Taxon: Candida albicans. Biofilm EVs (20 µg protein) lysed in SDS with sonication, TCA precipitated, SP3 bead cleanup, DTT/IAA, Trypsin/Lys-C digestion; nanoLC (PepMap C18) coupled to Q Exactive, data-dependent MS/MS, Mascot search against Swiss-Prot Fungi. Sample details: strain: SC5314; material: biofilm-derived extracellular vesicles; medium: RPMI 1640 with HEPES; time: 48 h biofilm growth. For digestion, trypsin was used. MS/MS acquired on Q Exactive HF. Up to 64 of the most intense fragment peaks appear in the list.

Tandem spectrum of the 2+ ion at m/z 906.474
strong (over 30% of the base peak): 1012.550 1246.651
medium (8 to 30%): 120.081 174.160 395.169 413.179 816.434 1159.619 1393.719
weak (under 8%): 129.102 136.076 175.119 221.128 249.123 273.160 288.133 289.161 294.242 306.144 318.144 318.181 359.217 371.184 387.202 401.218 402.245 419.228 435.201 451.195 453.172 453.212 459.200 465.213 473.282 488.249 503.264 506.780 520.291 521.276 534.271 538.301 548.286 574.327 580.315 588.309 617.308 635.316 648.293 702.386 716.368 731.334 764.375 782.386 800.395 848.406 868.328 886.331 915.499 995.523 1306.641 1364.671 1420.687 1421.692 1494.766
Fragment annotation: y9+ at 1012.550, y11+ at 1246.651, y10+ at 1159.619, y12+ at 1393.719, F immonium at 120.081, y7+ at 816.434, int(FT) at 249.123, b4-H2O+ at 401.218, b6-H2O+ at 635.316, y9-NH3+ at 995.523, y9++ at 506.780, b3+ at 318.181, b4+ at 419.228, y6+ at 702.386, y8+ at 915.499, y3+ at 402.245, int(GFT-H2O) at 288.133, b7-H2O+ at 782.386, y4+ at 473.282, y5+ at 574.327, y13+ at 1494.766, y10++ at 580.315, int(FT-CO) at 221.128, b5-H2O+ at 548.286, int(GFT) at 306.144, y2+ at 289.161, int(GFTF) at 453.212, y1+ at 175.119, b7+ at 800.395
Rank 1: LGFTFSFPVNQTALNR (0.99)
Modifications: none
Formula: C84H126N22O23
Calculated monoisotopic mass: 1810.9366 Da
Backbone bonds with an ion: 13 of 15
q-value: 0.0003
Neutral mass: 1810.933 Da